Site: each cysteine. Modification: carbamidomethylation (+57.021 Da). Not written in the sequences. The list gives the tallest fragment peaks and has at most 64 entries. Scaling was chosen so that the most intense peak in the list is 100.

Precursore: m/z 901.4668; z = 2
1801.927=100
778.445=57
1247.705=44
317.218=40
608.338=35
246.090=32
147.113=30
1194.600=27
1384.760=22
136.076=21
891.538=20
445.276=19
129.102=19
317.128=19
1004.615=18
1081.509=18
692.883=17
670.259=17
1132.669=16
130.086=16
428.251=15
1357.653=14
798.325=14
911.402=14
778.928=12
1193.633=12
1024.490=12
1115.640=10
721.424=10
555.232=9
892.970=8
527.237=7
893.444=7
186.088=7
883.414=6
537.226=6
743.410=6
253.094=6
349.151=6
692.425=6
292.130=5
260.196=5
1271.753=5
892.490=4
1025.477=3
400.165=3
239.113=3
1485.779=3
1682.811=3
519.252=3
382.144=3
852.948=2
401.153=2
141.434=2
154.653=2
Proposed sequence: MNATHDQLLGLYQGLK
P(correct): 99%
Close rivals: none in contention
PTMs: none
Elemental formula: C79H128N22O24S
Precursor mass error: -0.1 ppm
Explained intensity: 92%
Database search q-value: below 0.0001
Protein match: Putative signal transduction response regulator, receiver domain (NVIE_015260, A0A060HRE3)
Protein's organism: Nitrososphaera viennensis
Peak annotations:
ion	m/z
y1-H2O	129.102
y1-NH3	130.086
immonium Y	136.076
y1	147.113
internal NA	186.088
internal TH	239.113
b2	246.090
internal HD	253.094
y2	260.196
internal YQ	292.130
b3	317.128
y3	317.218
internal YQG	349.151
b4-H2O	400.165
b4-NH3	401.153
y4-NH3	428.251
y4	445.276
a5	527.237
b5-H2O	537.226
b5	555.232
y5	608.338
b6	670.259
y12 2+	692.883
y6	721.424
y13 2+	743.410
y7	778.445
y14 2+	778.928
b7	798.325
a8	883.414
y8	891.538
b8	911.402
y9	1004.615
b9	1024.490
b10	1081.509
y10-NH3	1115.640
y10	1132.669
b11	1194.600
y11	1247.705
b12	1357.653
y12	1384.760
p	1801.927

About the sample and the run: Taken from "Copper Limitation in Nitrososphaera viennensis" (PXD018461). Origin (species): Nitrososphaera viennensis EN76. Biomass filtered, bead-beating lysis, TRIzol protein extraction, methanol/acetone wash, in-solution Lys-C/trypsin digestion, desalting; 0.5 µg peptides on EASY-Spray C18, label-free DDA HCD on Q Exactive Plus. Sample conditions: strain: EN76; material: cells; treatment: copper limitation (TETA chelator); time: 13 days; extract: TRIzol protein extract. Digestion: trypsin. The instrument in this experiment was Q Exactive Plus. The software merged each recognised isotope cluster into one peak at charge 1.